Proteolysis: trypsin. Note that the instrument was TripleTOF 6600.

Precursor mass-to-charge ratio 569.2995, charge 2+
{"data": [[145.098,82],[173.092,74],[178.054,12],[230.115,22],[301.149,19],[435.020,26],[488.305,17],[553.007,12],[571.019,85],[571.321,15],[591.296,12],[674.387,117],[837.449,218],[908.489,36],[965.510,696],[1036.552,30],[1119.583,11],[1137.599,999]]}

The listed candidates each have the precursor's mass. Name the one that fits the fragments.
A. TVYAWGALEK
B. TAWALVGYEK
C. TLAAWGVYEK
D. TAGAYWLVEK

Option D.

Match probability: 0.99
Assignments: 1137.599 -> parent; 965.510 -> y8; 837.449 -> y6; 674.387 -> y5; 145.098 -> a2; 173.092 -> b2; 908.489 -> y7; 1036.552 -> y9; 230.115 -> b3; 301.149 -> b4; 488.305 -> y4